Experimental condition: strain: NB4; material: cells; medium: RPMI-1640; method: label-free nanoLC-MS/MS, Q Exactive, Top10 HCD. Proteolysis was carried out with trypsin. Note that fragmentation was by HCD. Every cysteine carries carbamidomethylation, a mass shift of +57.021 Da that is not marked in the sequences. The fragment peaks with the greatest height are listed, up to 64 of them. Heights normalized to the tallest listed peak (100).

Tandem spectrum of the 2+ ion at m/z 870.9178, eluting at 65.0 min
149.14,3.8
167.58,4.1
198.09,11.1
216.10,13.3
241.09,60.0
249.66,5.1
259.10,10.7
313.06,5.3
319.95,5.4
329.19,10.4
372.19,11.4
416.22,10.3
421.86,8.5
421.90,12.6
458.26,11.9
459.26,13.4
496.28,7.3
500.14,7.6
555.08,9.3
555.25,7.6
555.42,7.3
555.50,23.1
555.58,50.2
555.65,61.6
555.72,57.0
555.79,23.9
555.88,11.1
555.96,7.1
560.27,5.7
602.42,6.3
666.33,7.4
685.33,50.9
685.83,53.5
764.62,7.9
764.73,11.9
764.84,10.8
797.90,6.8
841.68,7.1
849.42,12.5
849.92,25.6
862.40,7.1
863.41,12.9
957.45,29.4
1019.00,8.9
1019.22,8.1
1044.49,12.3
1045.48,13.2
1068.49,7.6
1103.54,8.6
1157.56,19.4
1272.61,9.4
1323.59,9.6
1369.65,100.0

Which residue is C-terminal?
Arginine (R).

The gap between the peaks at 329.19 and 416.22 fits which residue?
Spacing 87.03 -> serine (S), residue mass 87.03.

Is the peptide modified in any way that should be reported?
Yes: carbamylation on the N-terminus.

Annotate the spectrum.
329.19 y3 +PGR | 416.22 y4 +S | 666.33 y6 +SY | 957.45 y9 +GPH | 1044.49 y10 +S | 1157.56 y11 +L | 1272.61 y12 +D | 1369.65 y13 +P | 685.33 y13^2 | 259.10 b2 +[Carbamyl]-SQ | 372.19 b3 +L | 241.09 b2-H2O | 862.40 p-NH3^2 | 685.83 y13^2 iso1 | 1045.48 y10 iso1

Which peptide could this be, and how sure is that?
[Carbamyl]-SQLPDLSGPHSYSPGR [secure, 99%]

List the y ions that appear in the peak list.
y3, y4, y6, y9, y10, y11, y12 and y13.

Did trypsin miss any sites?
No missed cleavages.

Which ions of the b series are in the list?
b2 and b3.

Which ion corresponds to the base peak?
m/z 1369.65 corresponds to y13, i.e. the last 13 residues (PDLSGPHSYSPGR), charge 1+.